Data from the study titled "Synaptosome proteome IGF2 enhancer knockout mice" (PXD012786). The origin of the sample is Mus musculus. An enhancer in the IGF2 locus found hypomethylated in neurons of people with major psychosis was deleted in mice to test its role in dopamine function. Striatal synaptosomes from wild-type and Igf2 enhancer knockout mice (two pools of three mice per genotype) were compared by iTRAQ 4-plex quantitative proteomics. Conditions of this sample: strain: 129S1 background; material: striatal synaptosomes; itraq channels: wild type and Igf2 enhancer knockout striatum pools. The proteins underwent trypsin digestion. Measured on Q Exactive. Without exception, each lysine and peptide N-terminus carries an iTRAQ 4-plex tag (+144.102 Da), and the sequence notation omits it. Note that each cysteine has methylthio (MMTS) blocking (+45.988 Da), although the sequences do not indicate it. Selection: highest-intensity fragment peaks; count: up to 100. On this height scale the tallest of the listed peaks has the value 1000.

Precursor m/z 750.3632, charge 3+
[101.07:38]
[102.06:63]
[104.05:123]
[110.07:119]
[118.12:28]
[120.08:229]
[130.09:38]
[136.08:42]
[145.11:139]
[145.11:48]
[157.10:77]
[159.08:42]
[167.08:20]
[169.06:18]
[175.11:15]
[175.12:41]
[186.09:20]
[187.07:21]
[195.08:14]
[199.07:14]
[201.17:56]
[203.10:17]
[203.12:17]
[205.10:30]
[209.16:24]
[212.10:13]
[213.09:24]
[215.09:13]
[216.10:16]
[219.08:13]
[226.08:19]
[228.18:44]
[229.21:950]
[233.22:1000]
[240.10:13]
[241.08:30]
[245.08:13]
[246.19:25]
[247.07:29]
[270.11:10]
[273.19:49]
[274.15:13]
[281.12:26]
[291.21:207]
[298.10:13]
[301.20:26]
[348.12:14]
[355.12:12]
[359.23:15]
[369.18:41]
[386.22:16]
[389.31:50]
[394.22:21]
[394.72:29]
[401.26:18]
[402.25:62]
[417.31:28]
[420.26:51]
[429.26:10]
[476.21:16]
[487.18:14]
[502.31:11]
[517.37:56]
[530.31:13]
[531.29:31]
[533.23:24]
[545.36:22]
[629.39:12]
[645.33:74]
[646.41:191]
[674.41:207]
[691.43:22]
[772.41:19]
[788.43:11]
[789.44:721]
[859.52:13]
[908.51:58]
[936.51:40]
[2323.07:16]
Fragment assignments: 291.21 -> y1 | 420.26 -> y2 | 417.31 -> b1 | 209.16 -> b1^2 | 545.36 -> b2 | 273.19 -> b2^2 | 674.41 -> b3 | 789.44 -> b4 | 936.51 -> b5 | 402.25 -> y2-H2O | 531.29 -> y3-H2O | 645.33 -> y4-H2O | 772.41 -> b4-NH3 | 386.22 -> b4-H2O^2 | 389.31 -> a1 | 517.37 -> a2 | 646.41 -> a3 | 908.51 -> a5 | 348.12 -> internal TMD | 101.07 -> imm Q | 102.06 -> imm E | 104.05 -> imm M | 120.08 -> imm F | 145.11 -> whole tag
Candidate: KQEDFMTTMDANEEK 99%
Modifications: only the fixed ones
Formula: C86[13C]9H153N22[15N]3O33S2
Monoisotopic mass: 2248.0717 Da
Error: -1.7 ppm
Matched intensity: 44%
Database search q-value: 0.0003
Source protein: Spectrin beta chain, non-erythrocytic 1 (Sptbn1, Q62261)
Protein's organism: Mus musculus
Neutral mass: 2248.068 Da